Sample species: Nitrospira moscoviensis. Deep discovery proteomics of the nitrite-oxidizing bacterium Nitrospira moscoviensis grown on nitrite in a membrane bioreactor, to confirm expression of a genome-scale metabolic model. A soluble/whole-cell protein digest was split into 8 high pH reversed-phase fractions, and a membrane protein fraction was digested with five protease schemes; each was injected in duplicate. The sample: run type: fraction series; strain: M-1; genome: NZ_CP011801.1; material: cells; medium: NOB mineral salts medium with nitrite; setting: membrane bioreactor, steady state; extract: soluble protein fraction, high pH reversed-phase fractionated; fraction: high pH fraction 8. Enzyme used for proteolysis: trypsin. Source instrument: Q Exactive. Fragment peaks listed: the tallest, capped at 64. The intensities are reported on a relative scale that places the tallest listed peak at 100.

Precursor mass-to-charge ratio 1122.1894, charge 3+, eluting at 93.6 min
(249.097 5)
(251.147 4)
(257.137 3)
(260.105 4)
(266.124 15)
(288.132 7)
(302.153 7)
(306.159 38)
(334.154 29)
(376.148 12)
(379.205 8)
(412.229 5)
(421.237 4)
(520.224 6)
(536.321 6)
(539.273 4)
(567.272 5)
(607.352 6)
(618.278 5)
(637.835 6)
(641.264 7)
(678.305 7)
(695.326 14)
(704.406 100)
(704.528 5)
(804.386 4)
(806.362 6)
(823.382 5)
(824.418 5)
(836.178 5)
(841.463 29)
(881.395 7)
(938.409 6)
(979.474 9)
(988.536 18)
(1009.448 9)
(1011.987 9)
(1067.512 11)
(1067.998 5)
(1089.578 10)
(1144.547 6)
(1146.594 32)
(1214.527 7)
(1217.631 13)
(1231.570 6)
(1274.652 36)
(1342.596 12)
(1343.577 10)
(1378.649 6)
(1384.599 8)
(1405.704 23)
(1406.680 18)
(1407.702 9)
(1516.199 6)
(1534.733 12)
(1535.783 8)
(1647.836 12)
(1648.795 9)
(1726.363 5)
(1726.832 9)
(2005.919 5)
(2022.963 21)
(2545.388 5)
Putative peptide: FWADQGC(+57.02)VIHQPYDLEMGAGTFHPATFLR
Probability: 99%
Molecular formula: C154H218N40O42S2; Theoretical neutral mass: 3363.5594 Da; Precursor mass error: -3.9 ppm; Explained intensity: 71%; Bond coverage: 17 of 28; Observed mass: 3363.546 Da; Order not fixed by the main ion series: F1-W2, A3-D4, Q5-I9, P12-D14, T26-R29
Ion assignments: 536.321 = y4; 607.352 = y5; 704.406 = y6; 841.463 = y7; 421.237 = y7^2+; 988.536 = y8; 1089.578 = y9; 1146.594 = y10; 1217.631 = y11; 1274.652 = y12; 637.835 = y12^2+; 1405.704 = y13; 1534.733 = y14; 1647.836 = y15; 824.418 = y15^2+; 2022.963 = y18; 1011.987 = y18^2+; 1144.547 = y20^2+; 1516.199 = y27^2+; 334.154 = b2; 520.224 = b4; 1214.527 = b10; 1342.596 = b11; 412.229 = y7-18^2+; 2005.919 = y18-17; 1067.512 = y19-17^2+; 306.159 = a2; 251.147 = int(IH); 260.105 = int(C(+57.02)V); 266.124 = int(HQ); 376.148 = int(PYD); 379.205 = int(IHQ); 618.278 = int(PYDLE)